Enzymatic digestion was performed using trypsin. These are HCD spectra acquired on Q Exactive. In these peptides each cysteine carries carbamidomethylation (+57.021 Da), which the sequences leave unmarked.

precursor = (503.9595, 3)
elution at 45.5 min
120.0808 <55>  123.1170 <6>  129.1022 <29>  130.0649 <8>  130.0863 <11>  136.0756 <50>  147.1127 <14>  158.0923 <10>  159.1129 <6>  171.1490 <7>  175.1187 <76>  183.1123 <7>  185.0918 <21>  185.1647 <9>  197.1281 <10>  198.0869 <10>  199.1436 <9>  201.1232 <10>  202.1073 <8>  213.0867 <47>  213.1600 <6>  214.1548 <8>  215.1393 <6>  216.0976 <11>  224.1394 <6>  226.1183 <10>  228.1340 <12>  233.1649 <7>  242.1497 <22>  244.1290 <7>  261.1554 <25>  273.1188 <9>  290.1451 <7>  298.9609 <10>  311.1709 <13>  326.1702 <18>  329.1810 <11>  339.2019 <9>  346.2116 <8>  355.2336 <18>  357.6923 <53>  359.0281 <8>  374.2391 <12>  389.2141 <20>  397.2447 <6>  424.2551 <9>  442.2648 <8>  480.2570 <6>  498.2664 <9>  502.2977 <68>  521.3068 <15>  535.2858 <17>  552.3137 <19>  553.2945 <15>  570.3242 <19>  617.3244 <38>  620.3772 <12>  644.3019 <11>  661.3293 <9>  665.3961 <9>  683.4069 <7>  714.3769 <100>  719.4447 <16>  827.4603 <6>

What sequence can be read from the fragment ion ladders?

The precursor ion at m/z 503.9595 carries charge 3+, so its neutral mass is 1508.857 Da.

Beginning at water plus a proton (19.018), read the y ions from the C-terminus:
y1 175.1187: +156.1009 = R
y2 290.1451: +115.0264 = D
y3 389.2141: +99.0690 = V
y4 502.2977: +113.0836 = L/I
y5 617.3244: +115.0267 = D
y6 714.3769: +97.0525 = P
y7 827.4603: +113.0834 = L/I
Going from the last y ion to the whole peptide (MH+): 682.40 = residues left unassigned

Start at 1.007 (a proton) and follow the b series from the N-terminus:
b2 242.1497: +241.1424 = a gap consistent with L/I + Q
b3 355.2336: +113.0839 = L/I
b5 570.3242: +215.0906 = a gap consistent with N + T, or Q + S
b6 683.4069: +113.0827 = L/I

Partial sequence: [241.1424 Da]L[215.0906 Da]LLPDLVDR. Leu and Ile weigh the same, so both are written L.

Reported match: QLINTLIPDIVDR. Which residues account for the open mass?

241.1424: QL, 241.143 by calculation
215.0906: NT, 215.091 by calculation
The peptide's calculated mass is 1508.856 Da.

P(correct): 99%
Annotated peaks: 175.1187 is y1+ +R | 290.1451 is y2+ +D | 389.2141 is y3+ +V | 502.2977 is y4+ +I | 617.3244 is y5+ +D | 714.3769 is y6+ +P | 357.6923 is y6++ | 827.4603 is y7+ +I | 242.1497 is b2+ +QL | 355.2336 is b3+ +I | 570.3242 is b5+ +NT | 683.4069 is b6+ +L | 158.0923 is y1-NH3+ | 273.1188 is y2-NH3+ | 224.1394 is b2-H2O+ | 552.3137 is b5-H2O+ | 553.2945 is b5-NH3+ | 665.3961 is b6-H2O+ | 214.1548 is a2+ | 185.0918 is int PD-CO | 185.1647 is int IV-CO | 197.1281 is int TL-H2O | 198.0869 is int NT-H2O | 213.0867 is int PD | 213.1600 is int IV | 215.1393 is int TL | 216.0976 is int NT | 228.1340 is int IN | 311.1709 is int INT-H2O | 326.1702 is int IPD | 329.1810 is int INT | 442.2648 is int LINT